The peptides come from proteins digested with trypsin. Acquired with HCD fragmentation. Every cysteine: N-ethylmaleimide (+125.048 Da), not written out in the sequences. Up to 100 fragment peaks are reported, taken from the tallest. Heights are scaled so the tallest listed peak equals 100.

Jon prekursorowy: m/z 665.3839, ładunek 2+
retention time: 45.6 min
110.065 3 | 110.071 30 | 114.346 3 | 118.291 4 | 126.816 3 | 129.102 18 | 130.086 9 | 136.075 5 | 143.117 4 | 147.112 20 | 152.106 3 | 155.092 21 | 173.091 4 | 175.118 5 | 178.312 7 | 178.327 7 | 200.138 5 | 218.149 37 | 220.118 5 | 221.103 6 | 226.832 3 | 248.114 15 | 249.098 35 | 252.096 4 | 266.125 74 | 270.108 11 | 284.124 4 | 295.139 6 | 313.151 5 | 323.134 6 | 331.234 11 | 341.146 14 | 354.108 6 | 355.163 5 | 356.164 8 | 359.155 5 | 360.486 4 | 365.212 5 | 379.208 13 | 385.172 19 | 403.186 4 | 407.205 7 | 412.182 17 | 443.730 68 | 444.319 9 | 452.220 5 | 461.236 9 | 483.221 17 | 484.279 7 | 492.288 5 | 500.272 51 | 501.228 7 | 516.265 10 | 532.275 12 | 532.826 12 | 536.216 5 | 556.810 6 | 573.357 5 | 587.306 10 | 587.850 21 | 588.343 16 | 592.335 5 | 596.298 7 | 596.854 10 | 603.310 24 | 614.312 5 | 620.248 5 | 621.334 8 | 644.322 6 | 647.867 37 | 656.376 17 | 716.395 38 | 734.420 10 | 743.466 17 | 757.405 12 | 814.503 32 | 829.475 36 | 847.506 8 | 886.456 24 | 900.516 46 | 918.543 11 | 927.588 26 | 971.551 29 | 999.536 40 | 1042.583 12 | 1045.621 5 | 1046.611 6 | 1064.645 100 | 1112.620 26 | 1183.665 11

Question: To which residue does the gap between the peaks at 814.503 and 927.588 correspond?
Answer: Measured gap 113.085 versus residue mass 113.084: a match to leucine or isoleucine (L/I).

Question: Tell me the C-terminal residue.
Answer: Lysine [K].

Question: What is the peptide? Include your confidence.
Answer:
1) HQHLAGIELIAK (0.99)

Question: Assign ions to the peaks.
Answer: 110.07 [immonium H], 129.10 [y1-H2O], 130.09 [y1-NH3], 147.11 [y1], 200.14 [y2-H2O], 218.15 [y2], 248.11 [b2-H2O], 249.10 [b2-NH3], 266.13 [b2], 331.23 [y3], 379.21 [b7++], 385.17 [b3-H2O], 403.19 [b3], 443.73 [b8++], 444.32 [y4], 500.27 [b9++], 516.27 [b4], 532.83 [y10++], 556.81 [b10++], 573.36 [y5], 587.31 [b5], 587.85 [y11-H2O++], 588.34 [y11-NH3++], 592.34 [b11++], 596.85 [y11++], 644.32 [b6], 656.38 [p-H2O++], 743.47 [y7], 757.41 [b7], 814.50 [y8], 886.46 [b8], 927.59 [y9], 999.54 [b9], 1064.65 [y10], 1112.62 [b10], 1183.67 [b11]
Probably co-isolated: EGTAAAILAANEAK [z=2] - 359.16 [b4], 461.24 [y4], 501.23 [b6], 532.28 [y5], 603.31 [y6], 614.31 [b7], 716.40 [y7], 829.48 [y8], 900.52 [y9], 971.55 [y10], 1042.58 [y11]